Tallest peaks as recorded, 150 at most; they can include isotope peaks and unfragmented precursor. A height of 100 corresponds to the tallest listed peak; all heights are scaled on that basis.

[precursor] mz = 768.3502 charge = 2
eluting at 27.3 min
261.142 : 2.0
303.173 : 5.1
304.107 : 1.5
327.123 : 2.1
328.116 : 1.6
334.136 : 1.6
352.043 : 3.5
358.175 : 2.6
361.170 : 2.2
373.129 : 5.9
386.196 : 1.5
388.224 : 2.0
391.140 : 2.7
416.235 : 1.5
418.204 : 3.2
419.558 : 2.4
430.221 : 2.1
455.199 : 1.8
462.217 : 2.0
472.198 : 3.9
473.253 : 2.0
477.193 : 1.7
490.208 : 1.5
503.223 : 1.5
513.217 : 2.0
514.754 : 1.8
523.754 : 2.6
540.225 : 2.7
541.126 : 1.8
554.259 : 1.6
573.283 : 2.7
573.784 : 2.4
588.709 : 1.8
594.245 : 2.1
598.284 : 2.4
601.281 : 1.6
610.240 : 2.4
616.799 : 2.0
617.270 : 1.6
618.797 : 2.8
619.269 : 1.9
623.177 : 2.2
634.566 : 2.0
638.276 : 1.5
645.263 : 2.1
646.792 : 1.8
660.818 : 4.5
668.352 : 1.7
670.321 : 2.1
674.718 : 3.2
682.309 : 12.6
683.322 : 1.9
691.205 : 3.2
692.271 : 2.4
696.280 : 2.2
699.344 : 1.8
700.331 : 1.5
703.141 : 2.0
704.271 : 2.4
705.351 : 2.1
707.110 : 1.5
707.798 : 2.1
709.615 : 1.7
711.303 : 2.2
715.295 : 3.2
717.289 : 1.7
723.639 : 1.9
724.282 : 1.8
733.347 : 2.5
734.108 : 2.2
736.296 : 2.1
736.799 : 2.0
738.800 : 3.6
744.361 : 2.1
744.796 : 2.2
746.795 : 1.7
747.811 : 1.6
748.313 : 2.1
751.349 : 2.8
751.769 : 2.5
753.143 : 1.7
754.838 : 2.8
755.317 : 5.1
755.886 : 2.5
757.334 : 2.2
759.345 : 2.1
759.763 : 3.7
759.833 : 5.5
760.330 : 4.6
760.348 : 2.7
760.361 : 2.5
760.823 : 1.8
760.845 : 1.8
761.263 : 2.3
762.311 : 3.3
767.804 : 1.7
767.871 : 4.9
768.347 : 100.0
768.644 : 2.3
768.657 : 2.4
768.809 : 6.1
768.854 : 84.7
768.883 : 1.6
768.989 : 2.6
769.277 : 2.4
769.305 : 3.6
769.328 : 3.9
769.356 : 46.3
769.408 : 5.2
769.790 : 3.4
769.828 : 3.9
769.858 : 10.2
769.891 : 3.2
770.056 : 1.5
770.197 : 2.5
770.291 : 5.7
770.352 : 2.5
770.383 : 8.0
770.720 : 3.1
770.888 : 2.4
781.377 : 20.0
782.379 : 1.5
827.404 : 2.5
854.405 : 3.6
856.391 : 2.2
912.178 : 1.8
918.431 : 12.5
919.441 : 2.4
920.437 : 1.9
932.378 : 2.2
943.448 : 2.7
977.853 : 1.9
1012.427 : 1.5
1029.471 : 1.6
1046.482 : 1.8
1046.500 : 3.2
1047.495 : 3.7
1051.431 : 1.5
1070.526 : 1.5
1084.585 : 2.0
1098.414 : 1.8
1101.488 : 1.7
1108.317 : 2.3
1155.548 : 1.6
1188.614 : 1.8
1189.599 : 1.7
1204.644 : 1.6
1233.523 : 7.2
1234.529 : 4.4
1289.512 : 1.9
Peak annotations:
303.173: y2
418.204: y3
682.309: y5
781.377: y6
918.431: y7
1046.500: y8
523.754: y8++
573.283: y9++
616.799: y10++
304.107: b3
391.140: b4
490.208: b5
755.317: b7
854.405: b8
1233.523: b11
617.270: b11++
1029.471: y8-NH3
514.754: y8-H2O++
373.129: b4-H2O
472.198: b5-H2O
1101.488: b10-NH3
462.217: a5
759.345: precursor-H2O++
759.833: precursor-NH3++
768.347: precursor++
573.784: y9++ iso1
760.330: precursor-NH3++ iso1
782.379: y6 iso1
919.441: y7 iso1
920.437: y7 iso2
1047.495: y8 iso1
1234.529: b11 iso1
Putative peptide: SESSVQHVTYDQR, probability 99%
PTMs: none; Explained intensity: 36%; Bond coverage: 8 of 12; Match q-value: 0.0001; Neutral mass: 1534.686 Da; Cleavage: one end was not made by the enzyme; Residues the ladder does not order: S1-S3, T9-Y10, Q12-R13

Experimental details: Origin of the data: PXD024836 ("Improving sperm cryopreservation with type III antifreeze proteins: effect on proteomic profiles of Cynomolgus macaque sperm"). Sample details: organism: Macaca fascicularis; material: sperm. Proteins were proteolysed with trypsin. Measured on timsTOF Pro.